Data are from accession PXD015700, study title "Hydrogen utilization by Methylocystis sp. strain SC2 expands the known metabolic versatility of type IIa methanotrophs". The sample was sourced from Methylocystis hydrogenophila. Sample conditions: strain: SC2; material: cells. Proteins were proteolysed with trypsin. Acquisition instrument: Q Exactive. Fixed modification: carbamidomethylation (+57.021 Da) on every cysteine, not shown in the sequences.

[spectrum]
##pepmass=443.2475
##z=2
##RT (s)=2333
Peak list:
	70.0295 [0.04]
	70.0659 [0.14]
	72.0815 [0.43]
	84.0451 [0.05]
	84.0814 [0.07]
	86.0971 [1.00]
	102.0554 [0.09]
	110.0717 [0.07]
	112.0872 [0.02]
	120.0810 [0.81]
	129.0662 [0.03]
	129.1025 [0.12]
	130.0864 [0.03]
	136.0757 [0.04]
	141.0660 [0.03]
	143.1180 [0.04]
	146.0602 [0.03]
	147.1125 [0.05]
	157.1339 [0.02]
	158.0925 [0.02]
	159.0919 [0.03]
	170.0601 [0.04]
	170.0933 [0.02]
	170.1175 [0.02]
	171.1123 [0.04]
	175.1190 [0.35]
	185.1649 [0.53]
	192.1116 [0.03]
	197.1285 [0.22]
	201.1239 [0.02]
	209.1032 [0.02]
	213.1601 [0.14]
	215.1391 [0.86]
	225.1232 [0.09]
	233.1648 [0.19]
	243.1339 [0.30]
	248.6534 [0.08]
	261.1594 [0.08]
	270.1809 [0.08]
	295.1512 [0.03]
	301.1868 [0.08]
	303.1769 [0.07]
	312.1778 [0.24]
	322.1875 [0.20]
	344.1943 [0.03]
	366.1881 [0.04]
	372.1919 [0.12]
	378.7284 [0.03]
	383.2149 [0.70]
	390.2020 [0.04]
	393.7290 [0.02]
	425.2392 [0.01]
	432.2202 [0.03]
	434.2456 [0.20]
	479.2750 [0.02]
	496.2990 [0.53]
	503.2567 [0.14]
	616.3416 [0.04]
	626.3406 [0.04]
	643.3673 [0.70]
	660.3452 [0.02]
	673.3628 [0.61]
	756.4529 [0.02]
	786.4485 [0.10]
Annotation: 175.1190 (y1), 312.1778 (y2), 383.2149 (y3), 496.2990 (y4), 248.6534 (y4^2+), 643.3673 (y5), 322.1875 (y5^2+), 756.4529 (y6), 378.7284 (y6^2+), 243.1339 (b2), 390.2020 (b3), 158.0925 (y1-17), 295.1512 (y2-17), 366.1881 (y3-17), 479.2750 (y4-17), 626.3406 (y5-17), 225.1232 (b2-18), 372.1919 (b3-18), 102.0554 (a1), 215.1391 (a2), 434.2456 (prec-18^2+), 209.1032 (int(AH)), 233.1648 (int(LF-28)), 261.1594 (int(LF)), 84.0451 (E-18 immonium), 86.0971 (L/I immonium), 110.0717 (H immonium), 112.0872 (R-17 immonium), 120.0810 (F immonium)
Interpretation: ELFLAHR
Confidence: 90%
Modified residues: none
Chemical formula: C41H64N12O10
Theoretical neutral mass: 884.4868 Da
Precursor mass error: -7.2 ppm
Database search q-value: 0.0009
Precursor neutral mass: 884.480 Da
Probably mixed in: VLGLAEQR (2+), giving 213.1601 (b2), 270.1809 (b3), 303.1769 (y2), 432.2202 (y3), 503.2567 (y4), 616.3416 (y5), 673.3628 (y6), 786.4485 (y7)